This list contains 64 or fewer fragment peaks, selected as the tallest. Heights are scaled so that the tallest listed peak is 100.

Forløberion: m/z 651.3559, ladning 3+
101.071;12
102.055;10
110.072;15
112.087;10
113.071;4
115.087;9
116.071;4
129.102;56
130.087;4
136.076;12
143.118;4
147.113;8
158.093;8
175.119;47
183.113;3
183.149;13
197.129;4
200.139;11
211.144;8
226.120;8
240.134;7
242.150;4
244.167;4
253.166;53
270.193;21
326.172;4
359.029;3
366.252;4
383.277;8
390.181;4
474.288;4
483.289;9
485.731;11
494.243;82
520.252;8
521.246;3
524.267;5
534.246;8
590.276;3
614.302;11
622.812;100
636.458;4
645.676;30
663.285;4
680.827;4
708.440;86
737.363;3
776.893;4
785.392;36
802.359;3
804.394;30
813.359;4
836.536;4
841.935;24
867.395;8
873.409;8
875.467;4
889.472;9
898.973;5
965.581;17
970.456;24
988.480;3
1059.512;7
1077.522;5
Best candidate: LRLPLDKEPAREC(+57.02)AQR
P(correct): 99%
Close rivals: none
PTMs: carbamidomethylation on C13
Chemical formula: C82H142N28O25S
Matched intensity: 71%
Bond coverage: 8 of 15
Residues whose order the peaks leave open: L1-R2, P4-D6, P9-R11, C13-Q15
Fragment annotation: 101.07 [imm Q], 102.06 [imm E], 112.09 [imm R-NH3], 158.09 [y1-NH3], 175.12 [y1], 183.15 [internal-LP-CO], 211.14 [internal-LP], 253.17 [b2-NH3], 270.19 [b2], 326.17 [internal-PLD], 366.25 [b3-NH3], 383.28 [b3], 474.29 [b8-H2O²⁺], 483.29 [b8²⁺], 485.73 [y8-NH3²⁺], 494.24 [y8²⁺], 534.25 [y4], 614.30 [y10-NH3²⁺], 622.81 [y10²⁺], 645.68 [p-NH3³⁺], 663.29 [y5], 708.44 [b6], 785.39 [y13²⁺], 802.36 [y6-NH3], 836.54 [b7], 841.94 [y14²⁺], 889.47 [b15²⁺], 965.58 [b8], 970.46 [y8-NH3]

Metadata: The material is from Homo sapiens. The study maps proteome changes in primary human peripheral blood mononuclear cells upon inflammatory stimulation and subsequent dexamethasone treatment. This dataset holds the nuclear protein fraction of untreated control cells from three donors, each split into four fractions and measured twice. Nuclear protein extracts of untreated PBMCs, split into four fractions, digested and analysed by LC-MS/MS on a Q Exactive high-resolution mass spectrometer. The sample: material: peripheral blood mononuclear cells; treatment: untreated control; extract: nuclear proteins; method: Q Exactive LC-MS/MS. Cleavage enzyme: trypsin. Acquired with HCD fragmentation.